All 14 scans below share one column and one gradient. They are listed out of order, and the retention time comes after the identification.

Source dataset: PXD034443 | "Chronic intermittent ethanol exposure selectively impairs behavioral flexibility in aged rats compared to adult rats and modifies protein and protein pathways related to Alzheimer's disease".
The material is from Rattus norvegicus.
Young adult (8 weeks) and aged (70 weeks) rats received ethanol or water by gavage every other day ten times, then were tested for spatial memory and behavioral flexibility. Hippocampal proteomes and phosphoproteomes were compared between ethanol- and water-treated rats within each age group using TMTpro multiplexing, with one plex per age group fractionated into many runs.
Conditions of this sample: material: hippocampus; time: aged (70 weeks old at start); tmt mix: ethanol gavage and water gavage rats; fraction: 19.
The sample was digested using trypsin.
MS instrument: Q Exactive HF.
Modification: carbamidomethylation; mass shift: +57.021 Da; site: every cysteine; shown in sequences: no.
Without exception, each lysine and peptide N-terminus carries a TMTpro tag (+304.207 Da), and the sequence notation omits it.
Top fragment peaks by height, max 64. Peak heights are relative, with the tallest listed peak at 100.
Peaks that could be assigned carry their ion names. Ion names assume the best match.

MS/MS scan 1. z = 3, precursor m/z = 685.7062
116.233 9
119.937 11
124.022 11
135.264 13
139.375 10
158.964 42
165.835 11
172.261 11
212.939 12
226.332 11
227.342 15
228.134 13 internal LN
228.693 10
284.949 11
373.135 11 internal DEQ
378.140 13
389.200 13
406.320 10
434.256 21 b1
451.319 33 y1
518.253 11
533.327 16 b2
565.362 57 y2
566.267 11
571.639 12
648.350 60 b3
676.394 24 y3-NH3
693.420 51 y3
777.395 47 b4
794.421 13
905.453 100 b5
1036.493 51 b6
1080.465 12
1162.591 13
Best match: EVDEQMLNVQNK
ID confidence: near certain
Recorded at 19.4 min

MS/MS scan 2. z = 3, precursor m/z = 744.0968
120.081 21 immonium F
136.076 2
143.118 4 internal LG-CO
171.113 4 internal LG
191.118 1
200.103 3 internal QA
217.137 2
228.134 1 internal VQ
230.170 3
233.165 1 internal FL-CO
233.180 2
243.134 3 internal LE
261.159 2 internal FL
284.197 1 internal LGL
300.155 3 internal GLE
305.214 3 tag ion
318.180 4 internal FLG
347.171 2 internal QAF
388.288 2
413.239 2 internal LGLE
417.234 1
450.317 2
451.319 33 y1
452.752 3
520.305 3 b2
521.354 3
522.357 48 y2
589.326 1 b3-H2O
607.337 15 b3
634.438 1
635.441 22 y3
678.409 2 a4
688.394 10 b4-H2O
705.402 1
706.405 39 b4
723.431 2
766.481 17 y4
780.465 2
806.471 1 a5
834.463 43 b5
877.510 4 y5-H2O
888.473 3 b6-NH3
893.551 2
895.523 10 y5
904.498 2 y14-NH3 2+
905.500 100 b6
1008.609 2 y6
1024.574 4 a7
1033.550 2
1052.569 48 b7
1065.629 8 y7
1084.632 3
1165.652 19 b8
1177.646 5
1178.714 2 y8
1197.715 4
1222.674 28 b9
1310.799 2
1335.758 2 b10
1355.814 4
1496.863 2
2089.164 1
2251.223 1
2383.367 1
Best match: TNSVQAFLGLEMLAK
ID confidence: near certain
Recorded at 98.1 min

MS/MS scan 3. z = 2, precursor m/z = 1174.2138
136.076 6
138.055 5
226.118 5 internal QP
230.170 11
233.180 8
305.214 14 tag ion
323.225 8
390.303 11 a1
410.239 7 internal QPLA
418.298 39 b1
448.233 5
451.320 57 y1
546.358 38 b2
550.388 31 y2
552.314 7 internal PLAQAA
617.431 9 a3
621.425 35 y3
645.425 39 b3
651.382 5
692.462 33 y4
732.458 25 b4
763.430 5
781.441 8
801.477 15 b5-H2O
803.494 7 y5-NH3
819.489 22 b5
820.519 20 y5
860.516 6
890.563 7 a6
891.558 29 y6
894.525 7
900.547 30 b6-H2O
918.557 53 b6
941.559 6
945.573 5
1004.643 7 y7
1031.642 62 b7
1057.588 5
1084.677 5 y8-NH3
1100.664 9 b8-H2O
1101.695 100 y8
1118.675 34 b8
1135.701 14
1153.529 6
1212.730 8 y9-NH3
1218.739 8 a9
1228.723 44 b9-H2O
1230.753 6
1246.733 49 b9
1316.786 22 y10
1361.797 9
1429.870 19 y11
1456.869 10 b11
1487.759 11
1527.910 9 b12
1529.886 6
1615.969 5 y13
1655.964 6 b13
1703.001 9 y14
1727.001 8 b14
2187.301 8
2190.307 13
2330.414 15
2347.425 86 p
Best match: LQVSSVLSQPLAQAAVK
ID confidence: near certain
Recorded at 86.9 min

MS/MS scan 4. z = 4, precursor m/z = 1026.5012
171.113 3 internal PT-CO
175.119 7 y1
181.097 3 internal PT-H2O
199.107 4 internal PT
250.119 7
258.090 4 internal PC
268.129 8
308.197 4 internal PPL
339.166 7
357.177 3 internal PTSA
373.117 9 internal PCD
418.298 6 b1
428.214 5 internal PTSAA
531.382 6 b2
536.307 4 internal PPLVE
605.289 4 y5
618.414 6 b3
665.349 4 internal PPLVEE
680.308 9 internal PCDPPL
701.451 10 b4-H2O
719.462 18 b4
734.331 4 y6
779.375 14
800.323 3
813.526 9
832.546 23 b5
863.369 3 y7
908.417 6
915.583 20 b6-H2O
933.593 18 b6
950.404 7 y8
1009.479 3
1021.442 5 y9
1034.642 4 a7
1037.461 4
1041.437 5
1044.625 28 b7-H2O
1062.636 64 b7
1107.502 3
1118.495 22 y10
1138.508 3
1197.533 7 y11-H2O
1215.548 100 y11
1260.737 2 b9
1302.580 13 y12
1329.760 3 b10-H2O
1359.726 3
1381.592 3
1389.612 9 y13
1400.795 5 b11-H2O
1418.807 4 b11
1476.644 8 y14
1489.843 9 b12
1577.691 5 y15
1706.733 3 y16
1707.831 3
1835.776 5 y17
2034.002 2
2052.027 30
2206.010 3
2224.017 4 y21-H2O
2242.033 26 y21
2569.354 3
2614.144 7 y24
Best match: LLSTITEPTSAAPCDPPLVEETSSSPPASEESEVDR
ID confidence: near certain
Recorded at 87.5 min

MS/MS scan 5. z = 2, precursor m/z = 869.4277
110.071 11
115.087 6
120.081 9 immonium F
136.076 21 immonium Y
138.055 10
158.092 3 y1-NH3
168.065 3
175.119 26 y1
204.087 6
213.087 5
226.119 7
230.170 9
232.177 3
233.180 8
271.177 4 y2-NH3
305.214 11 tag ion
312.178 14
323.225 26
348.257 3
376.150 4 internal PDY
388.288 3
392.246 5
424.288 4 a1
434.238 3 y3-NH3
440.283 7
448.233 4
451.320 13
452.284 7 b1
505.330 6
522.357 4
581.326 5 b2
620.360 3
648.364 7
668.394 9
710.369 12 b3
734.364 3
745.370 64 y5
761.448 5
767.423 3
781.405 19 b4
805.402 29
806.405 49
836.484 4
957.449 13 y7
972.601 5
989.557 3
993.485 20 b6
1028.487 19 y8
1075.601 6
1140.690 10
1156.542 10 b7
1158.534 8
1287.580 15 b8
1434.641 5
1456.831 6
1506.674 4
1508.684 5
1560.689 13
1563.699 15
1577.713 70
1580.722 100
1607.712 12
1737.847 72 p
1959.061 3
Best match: FEEAPDYMYLR
ID confidence: near certain
Recorded at 74.9 min

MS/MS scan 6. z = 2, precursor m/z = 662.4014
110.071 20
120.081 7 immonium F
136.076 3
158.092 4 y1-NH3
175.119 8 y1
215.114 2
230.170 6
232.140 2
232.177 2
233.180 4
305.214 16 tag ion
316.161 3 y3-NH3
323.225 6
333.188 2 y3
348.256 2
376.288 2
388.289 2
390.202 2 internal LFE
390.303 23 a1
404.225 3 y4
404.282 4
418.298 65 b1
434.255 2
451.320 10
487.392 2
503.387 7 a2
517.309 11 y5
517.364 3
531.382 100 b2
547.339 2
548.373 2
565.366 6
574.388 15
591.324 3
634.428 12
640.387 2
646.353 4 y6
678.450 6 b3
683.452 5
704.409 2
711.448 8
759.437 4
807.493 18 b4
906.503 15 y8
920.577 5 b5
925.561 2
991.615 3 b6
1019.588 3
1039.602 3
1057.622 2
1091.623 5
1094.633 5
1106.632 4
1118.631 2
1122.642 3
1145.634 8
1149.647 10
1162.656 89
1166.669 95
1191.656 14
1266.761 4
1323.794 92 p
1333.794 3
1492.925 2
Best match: LLFEIASAR
ID confidence: near certain
Recorded at 86.9 min

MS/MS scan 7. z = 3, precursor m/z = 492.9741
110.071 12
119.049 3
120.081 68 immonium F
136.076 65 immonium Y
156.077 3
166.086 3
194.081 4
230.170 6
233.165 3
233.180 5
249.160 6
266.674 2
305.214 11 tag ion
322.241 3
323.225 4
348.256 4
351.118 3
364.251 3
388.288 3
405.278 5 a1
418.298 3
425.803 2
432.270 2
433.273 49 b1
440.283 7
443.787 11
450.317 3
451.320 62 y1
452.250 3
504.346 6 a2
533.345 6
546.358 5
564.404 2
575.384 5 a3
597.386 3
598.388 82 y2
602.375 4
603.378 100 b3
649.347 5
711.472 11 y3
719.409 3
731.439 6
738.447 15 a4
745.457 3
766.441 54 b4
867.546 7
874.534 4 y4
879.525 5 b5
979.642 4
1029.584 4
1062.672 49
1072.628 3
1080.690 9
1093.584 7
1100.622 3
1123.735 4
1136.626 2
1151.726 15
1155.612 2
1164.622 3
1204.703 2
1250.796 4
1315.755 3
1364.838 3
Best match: QVAYIFK
ID confidence: near certain
Recorded at 70.5 min

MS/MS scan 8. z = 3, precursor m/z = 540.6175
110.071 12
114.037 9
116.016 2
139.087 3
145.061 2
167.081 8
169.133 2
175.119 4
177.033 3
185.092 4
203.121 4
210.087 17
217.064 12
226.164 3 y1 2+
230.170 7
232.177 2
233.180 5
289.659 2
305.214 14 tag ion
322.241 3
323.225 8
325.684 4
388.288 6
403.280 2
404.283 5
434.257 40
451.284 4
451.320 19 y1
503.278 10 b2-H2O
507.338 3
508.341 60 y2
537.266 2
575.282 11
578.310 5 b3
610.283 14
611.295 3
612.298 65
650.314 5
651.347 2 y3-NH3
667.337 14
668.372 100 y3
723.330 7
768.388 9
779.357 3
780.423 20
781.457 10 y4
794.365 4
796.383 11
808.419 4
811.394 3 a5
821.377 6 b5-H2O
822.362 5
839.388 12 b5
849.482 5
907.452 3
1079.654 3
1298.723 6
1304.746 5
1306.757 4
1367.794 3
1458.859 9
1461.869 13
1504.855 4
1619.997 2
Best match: TDGCTICGK
ID confidence: near certain
Recorded at 44.7 min

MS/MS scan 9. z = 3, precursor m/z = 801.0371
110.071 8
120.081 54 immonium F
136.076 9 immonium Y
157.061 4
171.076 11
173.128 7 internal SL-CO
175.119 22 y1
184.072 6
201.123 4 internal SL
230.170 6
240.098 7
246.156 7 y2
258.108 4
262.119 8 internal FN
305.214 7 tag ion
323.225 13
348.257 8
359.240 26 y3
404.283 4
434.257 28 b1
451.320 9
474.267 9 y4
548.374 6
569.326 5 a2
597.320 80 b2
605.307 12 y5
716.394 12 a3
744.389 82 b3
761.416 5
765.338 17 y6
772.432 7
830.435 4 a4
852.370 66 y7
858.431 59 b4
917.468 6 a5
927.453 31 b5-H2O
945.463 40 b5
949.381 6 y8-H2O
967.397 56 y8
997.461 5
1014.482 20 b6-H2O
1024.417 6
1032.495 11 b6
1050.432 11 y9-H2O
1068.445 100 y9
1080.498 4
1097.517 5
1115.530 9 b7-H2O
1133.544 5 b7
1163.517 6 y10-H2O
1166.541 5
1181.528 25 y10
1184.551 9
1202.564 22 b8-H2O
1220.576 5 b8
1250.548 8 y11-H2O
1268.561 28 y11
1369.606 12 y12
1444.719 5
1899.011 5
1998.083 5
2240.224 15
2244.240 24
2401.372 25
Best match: EYFNSSTSLTDSCMDLAR
ID confidence: near certain
Recorded at 72.6 min

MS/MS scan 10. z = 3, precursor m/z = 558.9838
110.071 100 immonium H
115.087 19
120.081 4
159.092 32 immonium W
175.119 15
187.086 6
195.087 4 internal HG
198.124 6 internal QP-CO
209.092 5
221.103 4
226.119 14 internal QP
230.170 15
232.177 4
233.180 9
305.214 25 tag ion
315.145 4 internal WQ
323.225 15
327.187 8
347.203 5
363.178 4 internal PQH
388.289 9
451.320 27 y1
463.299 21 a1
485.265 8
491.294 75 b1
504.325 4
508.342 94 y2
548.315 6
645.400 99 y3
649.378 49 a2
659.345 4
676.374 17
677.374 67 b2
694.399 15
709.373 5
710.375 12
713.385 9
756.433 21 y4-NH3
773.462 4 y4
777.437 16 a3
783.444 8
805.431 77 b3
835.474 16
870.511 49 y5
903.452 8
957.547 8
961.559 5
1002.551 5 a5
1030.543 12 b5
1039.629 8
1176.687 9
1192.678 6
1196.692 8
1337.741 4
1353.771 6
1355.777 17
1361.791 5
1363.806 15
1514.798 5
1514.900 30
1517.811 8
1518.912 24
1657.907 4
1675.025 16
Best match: WWQPQHGK
ID confidence: near certain
Recorded at 46.7 min

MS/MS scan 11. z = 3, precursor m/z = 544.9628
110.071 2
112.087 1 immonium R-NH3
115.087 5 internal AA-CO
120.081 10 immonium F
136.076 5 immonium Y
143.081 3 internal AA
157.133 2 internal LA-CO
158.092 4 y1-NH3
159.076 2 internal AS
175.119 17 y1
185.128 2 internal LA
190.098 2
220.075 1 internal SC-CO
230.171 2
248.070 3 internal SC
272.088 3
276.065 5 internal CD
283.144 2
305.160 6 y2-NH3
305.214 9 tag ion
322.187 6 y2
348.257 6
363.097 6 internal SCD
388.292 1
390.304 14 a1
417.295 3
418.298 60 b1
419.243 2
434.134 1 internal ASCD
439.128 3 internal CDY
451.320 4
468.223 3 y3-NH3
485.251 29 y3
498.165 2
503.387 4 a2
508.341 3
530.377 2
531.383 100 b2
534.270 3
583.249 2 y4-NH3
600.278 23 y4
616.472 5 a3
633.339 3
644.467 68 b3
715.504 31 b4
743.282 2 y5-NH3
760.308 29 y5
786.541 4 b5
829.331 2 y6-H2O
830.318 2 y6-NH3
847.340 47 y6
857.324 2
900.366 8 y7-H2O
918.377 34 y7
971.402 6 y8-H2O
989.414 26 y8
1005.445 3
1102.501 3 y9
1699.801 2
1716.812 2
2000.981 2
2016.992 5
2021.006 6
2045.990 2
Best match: ILLAASCDYFR
ID confidence: near certain
Recorded at 85.0 min

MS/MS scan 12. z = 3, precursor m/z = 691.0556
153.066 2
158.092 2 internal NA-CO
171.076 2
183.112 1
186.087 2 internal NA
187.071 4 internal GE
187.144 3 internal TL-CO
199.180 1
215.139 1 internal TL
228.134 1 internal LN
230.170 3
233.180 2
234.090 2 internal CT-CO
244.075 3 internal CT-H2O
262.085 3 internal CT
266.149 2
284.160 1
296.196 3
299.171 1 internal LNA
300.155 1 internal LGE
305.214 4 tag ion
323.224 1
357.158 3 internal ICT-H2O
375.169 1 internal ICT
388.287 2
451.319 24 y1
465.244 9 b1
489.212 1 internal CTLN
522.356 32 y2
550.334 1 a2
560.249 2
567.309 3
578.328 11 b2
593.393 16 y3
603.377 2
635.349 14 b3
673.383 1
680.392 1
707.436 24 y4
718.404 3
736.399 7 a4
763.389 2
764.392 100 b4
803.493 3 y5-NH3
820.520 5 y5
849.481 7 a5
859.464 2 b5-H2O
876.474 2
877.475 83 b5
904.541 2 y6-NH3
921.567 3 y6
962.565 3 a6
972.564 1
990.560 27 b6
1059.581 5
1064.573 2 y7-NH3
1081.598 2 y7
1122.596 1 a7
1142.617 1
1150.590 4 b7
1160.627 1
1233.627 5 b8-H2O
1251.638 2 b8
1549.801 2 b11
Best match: CLGELICTLNAAK
ID confidence: near certain
Recorded at 90.7 min

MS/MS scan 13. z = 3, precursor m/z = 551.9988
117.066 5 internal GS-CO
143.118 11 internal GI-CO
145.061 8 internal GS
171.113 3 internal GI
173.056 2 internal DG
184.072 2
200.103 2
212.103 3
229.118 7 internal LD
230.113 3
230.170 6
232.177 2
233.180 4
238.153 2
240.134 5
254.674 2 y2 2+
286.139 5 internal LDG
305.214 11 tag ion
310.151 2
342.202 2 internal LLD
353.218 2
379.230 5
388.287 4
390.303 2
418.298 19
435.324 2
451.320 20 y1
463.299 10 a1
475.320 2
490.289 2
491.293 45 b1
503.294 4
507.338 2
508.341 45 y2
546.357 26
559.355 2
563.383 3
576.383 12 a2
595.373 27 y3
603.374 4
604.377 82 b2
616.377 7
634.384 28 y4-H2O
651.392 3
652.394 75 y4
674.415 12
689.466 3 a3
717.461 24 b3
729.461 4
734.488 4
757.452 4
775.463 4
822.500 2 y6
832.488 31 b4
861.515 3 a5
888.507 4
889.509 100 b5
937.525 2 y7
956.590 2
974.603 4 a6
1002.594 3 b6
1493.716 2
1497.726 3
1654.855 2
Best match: WLLDGIGSGK
ID confidence: near certain
Recorded at 85.1 min

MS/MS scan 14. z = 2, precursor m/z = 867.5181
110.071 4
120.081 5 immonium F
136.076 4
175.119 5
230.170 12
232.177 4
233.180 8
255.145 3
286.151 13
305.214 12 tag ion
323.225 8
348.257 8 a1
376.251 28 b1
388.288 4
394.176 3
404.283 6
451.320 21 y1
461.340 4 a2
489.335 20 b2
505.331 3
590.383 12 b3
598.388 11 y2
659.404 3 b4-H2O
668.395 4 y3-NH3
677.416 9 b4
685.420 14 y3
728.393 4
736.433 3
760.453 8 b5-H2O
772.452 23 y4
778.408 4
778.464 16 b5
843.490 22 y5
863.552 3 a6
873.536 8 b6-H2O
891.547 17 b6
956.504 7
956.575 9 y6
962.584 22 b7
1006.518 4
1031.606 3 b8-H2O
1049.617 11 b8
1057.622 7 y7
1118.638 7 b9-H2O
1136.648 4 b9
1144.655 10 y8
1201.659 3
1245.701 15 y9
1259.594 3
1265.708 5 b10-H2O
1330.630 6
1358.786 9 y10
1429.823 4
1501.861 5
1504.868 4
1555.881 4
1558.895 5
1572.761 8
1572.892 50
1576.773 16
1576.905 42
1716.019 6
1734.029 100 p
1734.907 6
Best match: AITSTLASSFK
ID confidence: near certain
Recorded at 73.8 min